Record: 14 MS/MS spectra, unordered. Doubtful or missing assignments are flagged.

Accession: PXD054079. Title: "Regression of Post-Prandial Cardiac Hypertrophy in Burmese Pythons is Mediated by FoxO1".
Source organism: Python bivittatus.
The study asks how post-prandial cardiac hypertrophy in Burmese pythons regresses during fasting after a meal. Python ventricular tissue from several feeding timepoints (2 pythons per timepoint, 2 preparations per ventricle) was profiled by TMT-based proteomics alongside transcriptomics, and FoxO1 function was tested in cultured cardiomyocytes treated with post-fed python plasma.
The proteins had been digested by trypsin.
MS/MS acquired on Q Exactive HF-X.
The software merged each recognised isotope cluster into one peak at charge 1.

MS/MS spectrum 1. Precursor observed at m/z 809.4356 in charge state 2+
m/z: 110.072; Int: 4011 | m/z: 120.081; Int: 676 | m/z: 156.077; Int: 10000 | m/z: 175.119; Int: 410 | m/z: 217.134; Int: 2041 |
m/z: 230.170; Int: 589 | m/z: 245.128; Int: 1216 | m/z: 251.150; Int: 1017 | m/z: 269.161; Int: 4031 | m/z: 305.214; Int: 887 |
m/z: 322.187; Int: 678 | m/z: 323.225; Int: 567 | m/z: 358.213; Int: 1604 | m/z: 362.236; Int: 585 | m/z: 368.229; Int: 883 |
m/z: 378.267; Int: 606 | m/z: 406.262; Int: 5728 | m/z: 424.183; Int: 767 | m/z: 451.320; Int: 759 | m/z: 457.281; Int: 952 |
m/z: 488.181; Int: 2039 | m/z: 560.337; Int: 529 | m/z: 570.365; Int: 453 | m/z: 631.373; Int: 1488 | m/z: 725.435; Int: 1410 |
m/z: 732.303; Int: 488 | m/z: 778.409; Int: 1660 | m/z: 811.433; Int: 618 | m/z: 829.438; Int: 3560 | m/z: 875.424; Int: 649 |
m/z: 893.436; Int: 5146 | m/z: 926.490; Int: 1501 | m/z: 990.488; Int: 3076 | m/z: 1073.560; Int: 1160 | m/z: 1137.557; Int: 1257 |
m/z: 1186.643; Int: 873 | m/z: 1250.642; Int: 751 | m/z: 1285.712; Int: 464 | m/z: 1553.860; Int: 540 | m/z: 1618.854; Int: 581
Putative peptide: [TMTpro]-TPGAM[Oxidation]DPFLVLH
How sure: near certain
Mass error: +0.6 ppm; Neutral mass: 1616.857 Da; Cleavage: one end was not made by the enzyme; Residues the ladder does not order: P2-G3
Peaks accounted for:
- Imm-H, 110.072
- Imm-F, 120.081
- y1+, 156.077
- int PF-CO, 217.134
- int PF, 245.128
- y2-H2O+, 251.150
- y2+, 269.161
- tag ion, 305.214
- int PFL, 358.213
- y3+, 368.229
- a1+, 378.267
- b1+, 406.262
- int PFLV, 457.281
- int PGAM[Oxidation]D, 488.181
- b3+, 560.337
- int PFLVL, 570.365
- b4+, 631.373
- y6+, 725.435
- b5+, 778.409
- b6-CH4SO+, 829.438
- b6-H2O+, 875.424
- b6+, 893.436
- b7-CH4SO+, 926.490
- b7+, 990.488
- b8-CH4SO+, 1073.560
- b8+, 1137.557
- b9-CH4SO+, 1186.643
- b9+, 1250.642
- b10-CH4SO+, 1285.712

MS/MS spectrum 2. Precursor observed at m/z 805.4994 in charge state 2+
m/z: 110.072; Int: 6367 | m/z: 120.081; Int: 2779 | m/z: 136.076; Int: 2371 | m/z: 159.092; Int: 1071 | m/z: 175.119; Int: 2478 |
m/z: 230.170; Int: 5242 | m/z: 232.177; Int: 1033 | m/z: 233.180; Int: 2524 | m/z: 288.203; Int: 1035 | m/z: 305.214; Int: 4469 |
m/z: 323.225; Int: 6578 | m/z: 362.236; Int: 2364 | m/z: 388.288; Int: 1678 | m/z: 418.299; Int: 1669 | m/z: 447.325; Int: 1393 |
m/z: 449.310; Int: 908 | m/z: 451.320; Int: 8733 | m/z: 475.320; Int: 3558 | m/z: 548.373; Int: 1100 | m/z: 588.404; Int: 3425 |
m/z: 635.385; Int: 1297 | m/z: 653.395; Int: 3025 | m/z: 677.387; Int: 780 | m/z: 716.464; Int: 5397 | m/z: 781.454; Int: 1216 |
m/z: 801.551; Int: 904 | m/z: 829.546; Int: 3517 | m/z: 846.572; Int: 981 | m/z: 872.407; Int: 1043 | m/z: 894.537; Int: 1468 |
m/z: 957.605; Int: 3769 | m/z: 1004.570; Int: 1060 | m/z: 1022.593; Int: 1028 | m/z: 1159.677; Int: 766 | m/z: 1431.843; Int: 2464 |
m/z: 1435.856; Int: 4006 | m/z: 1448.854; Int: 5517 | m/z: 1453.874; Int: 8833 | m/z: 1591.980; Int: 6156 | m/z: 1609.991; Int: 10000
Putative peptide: [TMTpro]-GLLQLQW[Oxidation]K[TMTpro]
How sure: very likely
Mass error: -0.4 ppm; Neutral mass: 1608.984 Da; Residues the ladder does not order: none
Peaks accounted for:
- Imm-W, 159.092
- tag ion, 305.214
- b1+, 362.236
- a2+, 447.325
- y1+, 451.320
- b2+, 475.320
- b3+, 588.404
- y2-H2O+, 635.385
- y2+, 653.395
- b4+, 716.464
- y3+, 781.454
- a5+, 801.551
- b5+, 829.546
- y4+, 894.537
- b6+, 957.605
- y5+, 1022.593
- b7+, 1159.677
- parent+, 1609.991

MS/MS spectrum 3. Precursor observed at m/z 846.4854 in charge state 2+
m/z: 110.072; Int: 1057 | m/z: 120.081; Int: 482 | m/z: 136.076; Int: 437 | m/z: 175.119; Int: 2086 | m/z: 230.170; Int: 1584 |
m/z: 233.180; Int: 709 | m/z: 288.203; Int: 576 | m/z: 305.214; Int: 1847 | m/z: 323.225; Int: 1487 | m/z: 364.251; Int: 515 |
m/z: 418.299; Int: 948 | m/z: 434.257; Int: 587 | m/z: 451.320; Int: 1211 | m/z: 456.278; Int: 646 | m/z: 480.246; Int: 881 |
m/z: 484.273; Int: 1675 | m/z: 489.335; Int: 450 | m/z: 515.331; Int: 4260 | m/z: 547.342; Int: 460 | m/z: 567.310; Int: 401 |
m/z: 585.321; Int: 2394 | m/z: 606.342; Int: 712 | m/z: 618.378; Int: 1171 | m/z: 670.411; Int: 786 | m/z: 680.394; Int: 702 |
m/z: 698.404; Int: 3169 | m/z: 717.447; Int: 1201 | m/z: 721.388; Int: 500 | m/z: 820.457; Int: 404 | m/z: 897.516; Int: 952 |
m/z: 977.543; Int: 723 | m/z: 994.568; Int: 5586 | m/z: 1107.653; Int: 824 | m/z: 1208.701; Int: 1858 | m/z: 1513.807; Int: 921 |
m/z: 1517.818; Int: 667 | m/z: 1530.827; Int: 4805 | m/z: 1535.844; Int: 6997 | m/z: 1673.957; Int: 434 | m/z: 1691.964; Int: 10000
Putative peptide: no peptide assigned
Neutral mass: 1690.956 Da

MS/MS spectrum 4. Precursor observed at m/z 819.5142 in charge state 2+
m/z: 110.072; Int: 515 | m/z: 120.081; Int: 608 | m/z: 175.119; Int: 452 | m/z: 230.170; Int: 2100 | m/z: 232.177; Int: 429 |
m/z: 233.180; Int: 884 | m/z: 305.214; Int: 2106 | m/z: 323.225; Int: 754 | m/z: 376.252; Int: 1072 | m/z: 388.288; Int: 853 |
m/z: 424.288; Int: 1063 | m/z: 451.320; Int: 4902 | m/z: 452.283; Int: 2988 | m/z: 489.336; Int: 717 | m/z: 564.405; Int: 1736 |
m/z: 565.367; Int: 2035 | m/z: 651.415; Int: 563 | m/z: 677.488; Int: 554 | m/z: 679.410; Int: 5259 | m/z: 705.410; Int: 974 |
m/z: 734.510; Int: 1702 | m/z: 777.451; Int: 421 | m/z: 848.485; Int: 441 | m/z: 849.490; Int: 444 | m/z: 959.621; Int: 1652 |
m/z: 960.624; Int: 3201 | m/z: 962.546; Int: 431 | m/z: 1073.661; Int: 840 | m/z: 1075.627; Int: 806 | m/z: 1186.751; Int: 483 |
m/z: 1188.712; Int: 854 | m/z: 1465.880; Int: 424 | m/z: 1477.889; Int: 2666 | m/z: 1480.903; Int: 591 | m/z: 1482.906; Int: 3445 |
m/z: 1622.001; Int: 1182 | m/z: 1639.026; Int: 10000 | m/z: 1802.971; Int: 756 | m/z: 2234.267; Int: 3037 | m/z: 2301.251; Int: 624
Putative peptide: [TMTpro]-FLNPQGLIK[TMTpro]
How sure: near certain
Mass error: -1.4 ppm; Neutral mass: 1637.014 Da; Cleavage: one end was not made by the enzyme; Residues the ladder does not order: P4-Q5
Peaks accounted for:
- Imm-F, 120.081
- tag ion, 305.214
- a1+, 424.288
- y1+, 451.320
- b1+, 452.283
- y2+, 564.405
- b2+, 565.367
- a3+, 651.415
- y3+, 677.488
- b3+, 679.410
- y4+, 734.510
- y6+, 959.621
- y7+, 1073.661
- y8+, 1186.751

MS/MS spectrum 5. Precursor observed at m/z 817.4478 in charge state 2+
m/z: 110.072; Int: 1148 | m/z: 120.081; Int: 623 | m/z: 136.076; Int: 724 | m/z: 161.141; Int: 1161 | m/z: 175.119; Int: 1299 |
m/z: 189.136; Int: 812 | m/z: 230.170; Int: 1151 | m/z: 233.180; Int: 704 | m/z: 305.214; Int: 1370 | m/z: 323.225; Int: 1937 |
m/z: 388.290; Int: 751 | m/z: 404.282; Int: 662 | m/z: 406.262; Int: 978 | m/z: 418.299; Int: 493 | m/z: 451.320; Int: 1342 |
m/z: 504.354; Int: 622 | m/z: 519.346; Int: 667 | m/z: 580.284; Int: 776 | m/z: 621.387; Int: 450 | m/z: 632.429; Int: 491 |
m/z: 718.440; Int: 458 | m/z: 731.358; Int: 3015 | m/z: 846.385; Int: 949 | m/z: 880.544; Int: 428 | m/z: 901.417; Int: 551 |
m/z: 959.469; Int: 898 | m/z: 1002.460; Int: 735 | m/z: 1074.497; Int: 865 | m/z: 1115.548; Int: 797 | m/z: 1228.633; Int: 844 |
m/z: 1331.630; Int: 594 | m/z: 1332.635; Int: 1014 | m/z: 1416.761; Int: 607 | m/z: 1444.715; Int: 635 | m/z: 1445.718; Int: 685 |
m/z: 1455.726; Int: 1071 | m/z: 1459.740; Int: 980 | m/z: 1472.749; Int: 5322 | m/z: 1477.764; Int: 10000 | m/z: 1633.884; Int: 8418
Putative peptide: [TMTpro]-TILTFYNSQSR
How sure: very likely
Mass error: +0.9 ppm; Neutral mass: 1632.881 Da; Cleavage: one end was not made by the enzyme; Residues the ladder does not order: Y6-S10
Peaks accounted for:
- Imm-F, 120.081
- Imm-Y, 136.076
- y1+, 175.119
- tag ion, 305.214
- b1+, 406.262
- b2+, 519.346
- b3+, 632.429
- b5+, 880.544
- y7+, 901.417
- y8+, 1002.460
- y9+, 1115.548
- y10+, 1228.633
- parent+, 1633.884

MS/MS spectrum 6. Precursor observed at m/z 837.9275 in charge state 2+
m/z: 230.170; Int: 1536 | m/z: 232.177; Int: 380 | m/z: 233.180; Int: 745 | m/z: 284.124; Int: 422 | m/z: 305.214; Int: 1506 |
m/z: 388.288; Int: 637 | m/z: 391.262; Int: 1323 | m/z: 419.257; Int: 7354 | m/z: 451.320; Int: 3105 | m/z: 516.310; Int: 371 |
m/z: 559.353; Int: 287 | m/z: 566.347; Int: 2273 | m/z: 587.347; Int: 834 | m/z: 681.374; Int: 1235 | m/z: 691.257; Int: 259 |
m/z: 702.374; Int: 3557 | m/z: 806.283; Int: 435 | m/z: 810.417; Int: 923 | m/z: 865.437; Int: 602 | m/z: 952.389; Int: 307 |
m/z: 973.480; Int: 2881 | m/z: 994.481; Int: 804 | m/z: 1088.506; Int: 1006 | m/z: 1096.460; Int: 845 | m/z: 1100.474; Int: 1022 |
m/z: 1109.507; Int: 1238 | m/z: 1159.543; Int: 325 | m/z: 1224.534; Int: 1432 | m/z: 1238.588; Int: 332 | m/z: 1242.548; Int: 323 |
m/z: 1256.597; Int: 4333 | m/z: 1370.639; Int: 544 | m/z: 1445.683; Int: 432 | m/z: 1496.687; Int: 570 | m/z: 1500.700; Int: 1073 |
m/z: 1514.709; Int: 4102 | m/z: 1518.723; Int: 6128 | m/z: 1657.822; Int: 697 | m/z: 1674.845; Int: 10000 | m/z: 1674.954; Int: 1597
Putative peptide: [TMTpro]-NPADYEN[Deamidated]DK[TMTpro]
How sure: near certain
Mass error: +0.6 ppm; Neutral mass: 1673.840 Da; Residues the ladder does not order: none
Peaks accounted for:
- int PAD, 284.124
- tag ion, 305.214
- a1+, 391.262
- b1+, 419.257
- y1+, 451.320
- b2+, 516.310
- a3+, 559.353
- y2+, 566.347
- b3+, 587.347
- y3+, 681.374
- int PADYEN[Deamidated], 691.257
- b4+, 702.374
- y4+, 810.417
- b5+, 865.437
- y5+, 973.480
- b6+, 994.481
- y6+, 1088.506
- b7+, 1109.507
- y7+, 1159.543
- b8+, 1224.534
- y8-H2O+, 1238.588
- y8+, 1256.597
- parent+, 1674.845

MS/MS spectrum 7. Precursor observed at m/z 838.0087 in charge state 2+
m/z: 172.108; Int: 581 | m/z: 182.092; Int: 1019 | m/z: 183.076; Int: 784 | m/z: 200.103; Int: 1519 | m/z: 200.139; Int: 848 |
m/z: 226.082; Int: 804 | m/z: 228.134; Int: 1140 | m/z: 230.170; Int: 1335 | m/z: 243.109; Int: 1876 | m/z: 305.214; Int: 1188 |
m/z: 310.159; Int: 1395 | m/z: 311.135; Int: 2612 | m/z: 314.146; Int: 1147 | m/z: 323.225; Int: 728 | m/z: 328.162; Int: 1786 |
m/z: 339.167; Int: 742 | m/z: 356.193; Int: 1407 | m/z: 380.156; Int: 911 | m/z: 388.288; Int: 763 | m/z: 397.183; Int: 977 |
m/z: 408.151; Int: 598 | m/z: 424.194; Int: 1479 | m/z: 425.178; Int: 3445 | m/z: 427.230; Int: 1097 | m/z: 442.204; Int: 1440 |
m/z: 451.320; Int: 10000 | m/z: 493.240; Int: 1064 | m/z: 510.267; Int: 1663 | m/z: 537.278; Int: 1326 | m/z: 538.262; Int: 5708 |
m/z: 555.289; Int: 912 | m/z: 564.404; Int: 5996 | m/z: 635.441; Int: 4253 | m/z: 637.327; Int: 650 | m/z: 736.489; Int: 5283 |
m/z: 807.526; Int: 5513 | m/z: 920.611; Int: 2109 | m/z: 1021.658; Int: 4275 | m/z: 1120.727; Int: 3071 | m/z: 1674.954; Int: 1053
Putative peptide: QAQNIVTLATAIK[TMTpro]
How sure: near certain
Mass error: +1.7 ppm; Neutral mass: 1674.003 Da; Residues the ladder does not order: Q1-A2
Peaks accounted for:
- a2+, 172.108
- b2-H2O+, 182.092
- b2-NH3+, 183.076
- b2+, 200.103
- int NI-CO, 200.139
- int NI, 228.134
- int QN, 243.109
- tag ion, 305.214
- b3-NH3+, 311.135
- int AQN, 314.146
- b3+, 328.162
- int QNI, 356.193
- b4-H2O+, 424.194
- b4-NH3+, 425.178
- int AQNI, 427.230
- b4+, 442.204
- y1+, 451.320
- b5-H2O+, 537.278
- b5-NH3+, 538.262
- b5+, 555.289
- y2+, 564.404
- y3+, 635.441
- b6-NH3+, 637.327
- y4+, 736.489
- y5+, 807.526
- y6+, 920.611
- y7+, 1021.658
- y8+, 1120.727

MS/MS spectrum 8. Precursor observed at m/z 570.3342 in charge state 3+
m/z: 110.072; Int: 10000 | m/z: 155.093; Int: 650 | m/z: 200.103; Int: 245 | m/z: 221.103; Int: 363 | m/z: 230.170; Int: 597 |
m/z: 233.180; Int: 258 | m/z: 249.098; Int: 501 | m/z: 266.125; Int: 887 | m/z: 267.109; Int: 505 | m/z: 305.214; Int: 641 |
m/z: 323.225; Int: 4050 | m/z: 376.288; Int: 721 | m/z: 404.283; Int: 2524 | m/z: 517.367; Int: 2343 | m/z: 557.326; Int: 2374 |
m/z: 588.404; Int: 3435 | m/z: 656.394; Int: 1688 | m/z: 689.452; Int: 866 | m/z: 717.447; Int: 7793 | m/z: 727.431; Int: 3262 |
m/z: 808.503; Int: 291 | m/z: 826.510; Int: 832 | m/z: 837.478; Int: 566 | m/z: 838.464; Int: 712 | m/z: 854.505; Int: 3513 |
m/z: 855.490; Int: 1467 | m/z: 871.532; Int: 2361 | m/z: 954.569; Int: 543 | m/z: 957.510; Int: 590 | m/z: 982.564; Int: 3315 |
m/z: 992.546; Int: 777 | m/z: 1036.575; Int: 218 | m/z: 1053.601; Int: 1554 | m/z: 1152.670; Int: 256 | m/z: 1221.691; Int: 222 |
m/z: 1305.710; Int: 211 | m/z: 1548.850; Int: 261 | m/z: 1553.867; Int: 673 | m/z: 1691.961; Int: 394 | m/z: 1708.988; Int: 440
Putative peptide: unidentified
Neutral mass: 1707.981 Da

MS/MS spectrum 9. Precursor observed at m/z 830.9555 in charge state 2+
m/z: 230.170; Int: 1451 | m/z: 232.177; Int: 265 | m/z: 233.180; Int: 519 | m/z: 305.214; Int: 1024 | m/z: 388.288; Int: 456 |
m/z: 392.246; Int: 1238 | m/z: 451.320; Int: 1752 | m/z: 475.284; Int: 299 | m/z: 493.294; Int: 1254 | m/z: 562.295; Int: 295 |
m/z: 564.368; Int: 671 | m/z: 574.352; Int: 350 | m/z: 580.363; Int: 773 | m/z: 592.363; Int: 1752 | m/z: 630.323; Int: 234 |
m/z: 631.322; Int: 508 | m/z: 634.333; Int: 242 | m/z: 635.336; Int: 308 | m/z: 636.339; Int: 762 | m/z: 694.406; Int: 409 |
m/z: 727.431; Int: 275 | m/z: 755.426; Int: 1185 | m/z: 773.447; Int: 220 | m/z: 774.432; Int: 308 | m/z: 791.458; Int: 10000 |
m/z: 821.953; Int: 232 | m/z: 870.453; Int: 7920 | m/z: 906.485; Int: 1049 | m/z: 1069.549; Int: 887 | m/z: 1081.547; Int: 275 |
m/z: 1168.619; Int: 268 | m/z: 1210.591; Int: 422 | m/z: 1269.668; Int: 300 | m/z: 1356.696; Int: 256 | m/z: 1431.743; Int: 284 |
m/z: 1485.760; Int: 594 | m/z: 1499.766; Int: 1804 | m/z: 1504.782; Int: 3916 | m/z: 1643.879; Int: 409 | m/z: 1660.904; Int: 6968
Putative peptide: [TMTpro]-STVYDPNEK[TMTpro]
How sure: near certain
Mass error: -0.0 ppm; Neutral mass: 1659.896 Da; Cleavage: one end was not made by the enzyme; Residues the ladder does not order: none
Peaks accounted for:
- tag ion, 305.214
- b1+, 392.246
- y1+, 451.320
- b2-H2O+, 475.284
- b2+, 493.294
- a3+, 564.368
- b3-H2O+, 574.352
- y2+, 580.363
- b3+, 592.363
- y8++, 635.336
- y3+, 694.406
- a4+, 727.431
- b4+, 755.426
- y4-H2O+, 773.447
- y4-NH3+, 774.432
- y4+, 791.458
- parent-H2O++, 821.953
- b5+, 870.453
- y5+, 906.485
- y6+, 1069.549
- b7+, 1081.547
- y7+, 1168.619
- b8+, 1210.591
- y8+, 1269.668
- parent+, 1660.904

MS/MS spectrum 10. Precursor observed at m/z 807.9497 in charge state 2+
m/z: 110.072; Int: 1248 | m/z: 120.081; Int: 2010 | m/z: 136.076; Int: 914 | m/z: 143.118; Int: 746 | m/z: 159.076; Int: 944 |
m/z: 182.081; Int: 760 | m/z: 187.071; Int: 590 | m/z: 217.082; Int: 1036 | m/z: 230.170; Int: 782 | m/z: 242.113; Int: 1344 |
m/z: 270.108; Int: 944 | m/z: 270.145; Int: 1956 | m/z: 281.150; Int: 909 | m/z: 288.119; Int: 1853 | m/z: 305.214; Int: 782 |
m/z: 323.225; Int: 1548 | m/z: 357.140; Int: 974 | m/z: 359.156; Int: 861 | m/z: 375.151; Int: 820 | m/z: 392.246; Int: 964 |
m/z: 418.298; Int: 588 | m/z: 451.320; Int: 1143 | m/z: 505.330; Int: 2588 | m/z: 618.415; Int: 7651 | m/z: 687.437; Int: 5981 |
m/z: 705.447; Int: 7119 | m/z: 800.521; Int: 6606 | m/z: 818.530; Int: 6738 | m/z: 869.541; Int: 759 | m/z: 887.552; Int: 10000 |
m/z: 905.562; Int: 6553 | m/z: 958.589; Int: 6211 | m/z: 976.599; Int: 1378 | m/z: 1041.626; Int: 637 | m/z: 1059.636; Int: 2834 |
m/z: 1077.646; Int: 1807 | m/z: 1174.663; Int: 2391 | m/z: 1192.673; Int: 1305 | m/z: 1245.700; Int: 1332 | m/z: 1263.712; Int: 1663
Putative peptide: [TMTpro]-SLISLSATDAAVY
How sure: near certain
Mass error: +0.7 ppm; Neutral mass: 1613.885 Da; Cleavage: one end was not made by the enzyme; Residues the ladder does not order: none
Peaks accounted for:
- Imm-Y, 136.076
- int SA, 159.076
- y1+, 182.081
- int DA, 187.071
- int TD, 217.082
- int ATD-H2O, 270.108
- y2+, 281.150
- int ATD, 288.119
- tag ion, 305.214
- int ATDA, 359.156
- int SATD, 375.151
- b1+, 392.246
- b2+, 505.330
- b3+, 618.415
- b4-H2O+, 687.437
- b4+, 705.447
- b5-H2O+, 800.521
- b5+, 818.530
- b6-H2O+, 887.552
- b6+, 905.562
- b7-H2O+, 958.589
- b7+, 976.599
- b8-H2O+, 1059.636
- b8+, 1077.646
- b9-H2O+, 1174.663
- b9+, 1192.673
- b10-H2O+, 1245.700
- b10+, 1263.712

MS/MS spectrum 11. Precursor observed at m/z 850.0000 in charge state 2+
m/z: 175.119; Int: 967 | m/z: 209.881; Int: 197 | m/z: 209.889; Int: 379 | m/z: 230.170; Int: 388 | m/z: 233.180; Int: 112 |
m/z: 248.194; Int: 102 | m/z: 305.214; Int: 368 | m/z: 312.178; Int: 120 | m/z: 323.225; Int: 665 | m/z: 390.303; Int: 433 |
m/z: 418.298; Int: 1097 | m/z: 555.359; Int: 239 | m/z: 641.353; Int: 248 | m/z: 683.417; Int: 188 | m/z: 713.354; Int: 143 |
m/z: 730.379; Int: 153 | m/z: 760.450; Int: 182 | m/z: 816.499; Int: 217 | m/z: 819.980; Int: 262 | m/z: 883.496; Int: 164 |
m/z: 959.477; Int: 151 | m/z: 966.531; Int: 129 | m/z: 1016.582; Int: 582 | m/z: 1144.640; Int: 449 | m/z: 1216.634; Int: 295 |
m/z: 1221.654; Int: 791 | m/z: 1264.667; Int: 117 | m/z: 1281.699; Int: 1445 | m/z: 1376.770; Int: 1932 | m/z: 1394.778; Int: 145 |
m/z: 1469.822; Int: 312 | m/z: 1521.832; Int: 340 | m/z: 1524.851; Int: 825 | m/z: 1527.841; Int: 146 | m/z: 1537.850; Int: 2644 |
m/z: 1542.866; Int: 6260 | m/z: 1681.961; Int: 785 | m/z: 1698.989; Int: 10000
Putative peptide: [TMTpro]-IHTGEK[TMTpro]P[Oxidation]HR
How sure: toss-up
Neutral mass: 1697.985 Da
Peaks accounted for:
- y1+, 175.119
- tag ion, 305.214
- y2+, 312.178
- a1+, 390.303
- b1+, 418.298
- b2+, 555.359
- y8++, 641.353
- y7+, 1144.640
- y8-NH3+, 1264.667
- y8+, 1281.699
- parent+, 1698.989

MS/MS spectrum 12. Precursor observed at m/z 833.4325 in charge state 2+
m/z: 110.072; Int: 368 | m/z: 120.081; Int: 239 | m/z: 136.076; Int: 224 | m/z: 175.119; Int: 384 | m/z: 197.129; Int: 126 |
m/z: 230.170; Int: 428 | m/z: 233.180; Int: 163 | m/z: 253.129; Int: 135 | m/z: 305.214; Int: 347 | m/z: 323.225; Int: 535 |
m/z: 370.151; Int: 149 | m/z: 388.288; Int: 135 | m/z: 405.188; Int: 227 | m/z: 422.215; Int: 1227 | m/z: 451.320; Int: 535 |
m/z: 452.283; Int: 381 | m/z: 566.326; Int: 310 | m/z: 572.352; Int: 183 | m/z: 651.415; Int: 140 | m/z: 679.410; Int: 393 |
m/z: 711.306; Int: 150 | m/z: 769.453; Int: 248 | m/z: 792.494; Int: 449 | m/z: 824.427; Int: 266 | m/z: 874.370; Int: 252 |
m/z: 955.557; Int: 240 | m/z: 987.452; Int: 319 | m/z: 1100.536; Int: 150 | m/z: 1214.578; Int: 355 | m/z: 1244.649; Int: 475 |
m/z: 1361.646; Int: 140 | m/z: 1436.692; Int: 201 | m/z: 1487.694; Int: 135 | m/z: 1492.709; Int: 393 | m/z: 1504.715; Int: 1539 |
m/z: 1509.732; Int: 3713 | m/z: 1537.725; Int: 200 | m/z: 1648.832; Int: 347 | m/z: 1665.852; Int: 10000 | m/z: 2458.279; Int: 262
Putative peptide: [TMTpro]-FNILYSSDW[Trp->Kynurenin]GR
How sure: very likely
Mass error: +1.3 ppm; Neutral mass: 1664.850 Da; Residues the ladder does not order: S6-D8, W9-G10
Peaks accounted for:
- Imm-F, 120.081
- Imm-Y, 136.076
- y1+, 175.119
- tag ion, 305.214
- y3-NH3+, 405.188
- y3+, 422.215
- b1+, 452.283
- b2+, 566.326
- a3+, 651.415
- b3+, 679.410
- y6+, 711.306
- b4+, 792.494
- parent-H2O++, 824.427
- y7+, 874.370
- b5+, 955.557
- y8+, 987.452
- y9+, 1100.536
- y10+, 1214.578
- b8+, 1244.649
- parent+, 1665.852

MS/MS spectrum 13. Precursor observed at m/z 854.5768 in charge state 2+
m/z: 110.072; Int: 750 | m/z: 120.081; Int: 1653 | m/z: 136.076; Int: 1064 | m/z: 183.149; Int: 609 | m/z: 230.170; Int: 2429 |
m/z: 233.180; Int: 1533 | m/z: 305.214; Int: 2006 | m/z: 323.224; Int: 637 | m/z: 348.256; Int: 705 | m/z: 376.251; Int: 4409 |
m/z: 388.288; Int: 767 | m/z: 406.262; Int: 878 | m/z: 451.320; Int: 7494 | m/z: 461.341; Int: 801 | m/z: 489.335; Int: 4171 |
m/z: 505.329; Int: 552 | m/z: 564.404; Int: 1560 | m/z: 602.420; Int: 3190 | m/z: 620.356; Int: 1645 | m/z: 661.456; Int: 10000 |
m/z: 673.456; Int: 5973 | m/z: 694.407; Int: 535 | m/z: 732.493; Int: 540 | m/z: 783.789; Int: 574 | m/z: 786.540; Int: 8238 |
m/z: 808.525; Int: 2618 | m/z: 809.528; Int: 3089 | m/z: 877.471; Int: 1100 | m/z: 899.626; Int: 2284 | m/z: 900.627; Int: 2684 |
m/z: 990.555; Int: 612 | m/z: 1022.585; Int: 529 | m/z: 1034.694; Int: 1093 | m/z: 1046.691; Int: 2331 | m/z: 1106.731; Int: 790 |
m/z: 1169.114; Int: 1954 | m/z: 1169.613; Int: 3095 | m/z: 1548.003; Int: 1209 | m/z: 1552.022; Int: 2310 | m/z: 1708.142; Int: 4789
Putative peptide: [TMTpro]-ALLALIFPLK[TMTpro] at M+1
How sure: near certain
Neutral mass: 1707.139 Da (M+1 peak); Residues the ladder does not order: none
Peaks accounted for:
- Imm-F, 120.081
- tag ion, 305.214
- a1+, 348.256
- b1+, 376.251
- y1+, 451.320
- a2+, 461.341
- b2+, 489.335
- y2+, 564.404
- b3+, 602.420
- y3+, 661.456
- b4+, 673.456
- b5+, 786.540
- y4+, 808.525
- y4+ iso1, 809.528
- b6+, 899.626
- b6+ iso1, 900.627
- y6+, 1034.694
- b7+, 1046.691

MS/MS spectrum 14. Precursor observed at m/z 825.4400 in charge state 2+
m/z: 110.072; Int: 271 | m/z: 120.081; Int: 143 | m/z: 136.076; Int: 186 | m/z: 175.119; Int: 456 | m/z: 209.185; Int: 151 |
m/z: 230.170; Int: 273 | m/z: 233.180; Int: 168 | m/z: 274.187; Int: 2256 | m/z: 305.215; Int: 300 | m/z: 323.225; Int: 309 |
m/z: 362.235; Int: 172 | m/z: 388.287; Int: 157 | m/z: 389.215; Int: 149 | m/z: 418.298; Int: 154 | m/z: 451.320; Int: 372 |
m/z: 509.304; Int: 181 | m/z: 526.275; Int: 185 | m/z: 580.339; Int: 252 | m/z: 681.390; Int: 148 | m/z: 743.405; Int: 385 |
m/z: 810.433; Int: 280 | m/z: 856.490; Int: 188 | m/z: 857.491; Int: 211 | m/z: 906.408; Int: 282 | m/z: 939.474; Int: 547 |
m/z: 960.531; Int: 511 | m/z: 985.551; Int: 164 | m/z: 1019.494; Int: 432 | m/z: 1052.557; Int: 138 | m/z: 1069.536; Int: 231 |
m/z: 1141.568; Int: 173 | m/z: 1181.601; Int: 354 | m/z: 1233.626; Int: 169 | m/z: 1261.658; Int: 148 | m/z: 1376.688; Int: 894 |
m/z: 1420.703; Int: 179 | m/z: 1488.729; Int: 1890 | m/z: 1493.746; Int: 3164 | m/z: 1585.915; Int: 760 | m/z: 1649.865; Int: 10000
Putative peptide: [TMTpro]-GFAYIQFEDVR at M+1
How sure: near certain
Neutral mass: 1648.865 Da (M+1 peak); Residues the ladder does not order: Q6-E8
Peaks accounted for:
- Imm-F, 120.081
- Imm-Y, 136.076
- y1+, 175.119
- y2+, 274.187
- tag ion, 305.215
- b1+, 362.235
- y3+, 389.215
- b2+, 509.304
- b3+, 580.339
- b4+, 743.405
- b5+, 856.490
- b5+ iso1, 857.491
- y8+, 1069.536